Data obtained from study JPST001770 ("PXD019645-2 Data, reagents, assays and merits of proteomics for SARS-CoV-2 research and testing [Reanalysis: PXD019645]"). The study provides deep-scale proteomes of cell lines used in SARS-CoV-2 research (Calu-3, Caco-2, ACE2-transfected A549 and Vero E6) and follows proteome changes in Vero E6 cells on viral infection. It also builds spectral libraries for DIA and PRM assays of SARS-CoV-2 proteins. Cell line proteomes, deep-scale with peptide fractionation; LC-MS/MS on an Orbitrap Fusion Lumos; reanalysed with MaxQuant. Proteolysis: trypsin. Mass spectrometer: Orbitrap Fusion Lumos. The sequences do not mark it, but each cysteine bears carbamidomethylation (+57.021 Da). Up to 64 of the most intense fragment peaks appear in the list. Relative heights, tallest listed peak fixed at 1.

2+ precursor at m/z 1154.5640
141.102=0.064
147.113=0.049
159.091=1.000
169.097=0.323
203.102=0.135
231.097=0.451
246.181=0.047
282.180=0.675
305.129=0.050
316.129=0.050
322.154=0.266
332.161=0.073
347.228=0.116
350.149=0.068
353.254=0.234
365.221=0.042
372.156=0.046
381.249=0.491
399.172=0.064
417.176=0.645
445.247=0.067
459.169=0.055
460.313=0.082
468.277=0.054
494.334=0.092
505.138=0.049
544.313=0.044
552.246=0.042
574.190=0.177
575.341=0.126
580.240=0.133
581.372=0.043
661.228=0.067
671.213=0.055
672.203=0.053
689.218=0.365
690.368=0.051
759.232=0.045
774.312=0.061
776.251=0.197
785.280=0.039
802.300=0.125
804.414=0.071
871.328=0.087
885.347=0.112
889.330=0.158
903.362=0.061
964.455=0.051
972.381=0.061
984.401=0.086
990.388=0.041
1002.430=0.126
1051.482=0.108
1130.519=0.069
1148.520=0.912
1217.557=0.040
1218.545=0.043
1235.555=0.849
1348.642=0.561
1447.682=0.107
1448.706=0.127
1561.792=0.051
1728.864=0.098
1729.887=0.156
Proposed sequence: TEWYPALVISPSCNDDITVK (prob. 0.99)
Elemental formula: C103H158N24O34S; Precursor error: +1.8 ppm; Matched intensity: 79%; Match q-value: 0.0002; Measured neutral mass: 2307.113 Da; Order not fixed by the main ion series: T1-E2, P5-V8
Fragment annotation:
141.102=0.064 [PA-CO internal]
147.113=0.049 [y1+]
159.091=1.000 [immonium W]
169.097=0.323 [PA internal]
203.102=0.135 [a2+]
231.097=0.451 [b2+]
246.181=0.047 [y2+]
282.180=0.675 [PAL internal]
305.129=0.050 [?]
316.129=0.050 [EW internal]
322.154=0.266 [WY-CO internal]
332.161=0.073 [YPA internal]
347.228=0.116 [y3+]
350.149=0.068 [WY internal]
353.254=0.234 [?]
365.221=0.042 [?]
372.156=0.046 [?]
381.249=0.491 [PALV internal]
399.172=0.064 [b3-H2O+]
417.176=0.645 [b3+]
445.247=0.067 [YPAL internal]
459.169=0.055 [PSCN internal]
460.313=0.082 [y4+]
468.277=0.054 [?]
494.334=0.092 [PALVI internal]
505.138=0.049 [CNDD internal]
544.313=0.044 [?]
552.246=0.042 [a4+]
574.190=0.177 [PSCND internal]
575.341=0.126 [y5+]
580.240=0.133 [b4+]
581.372=0.043 [?]
661.228=0.067 [?]
671.213=0.055 [?]
672.203=0.053 [?]
689.218=0.365 [PSCNDD internal]
690.368=0.051 [y6+]
759.232=0.045 [?]
774.312=0.061 [?]
776.251=0.197 [?]
785.280=0.039 [?]
802.300=0.125 [?]
804.414=0.071 [y7+]
871.328=0.087 [?]
885.347=0.112 [?]
889.330=0.158 [?]
903.362=0.061 [?]
964.455=0.051 [y8+]
972.381=0.061 [?]
984.401=0.086 [?]
990.388=0.041 [?]
1002.430=0.126 [?]
1051.482=0.108 [y9+]
1130.519=0.069 [y10-H2O+]
1148.520=0.912 [y10+]
1217.557=0.040 [y11-H2O+]
1218.545=0.043 [y11-NH3+]
1235.555=0.849 [y11+]
1348.642=0.561 [y12+]
1447.682=0.107 [?]
1448.706=0.127 [?]
1561.792=0.051 [?]
1728.864=0.098 [y16+]
1729.887=0.156 [?]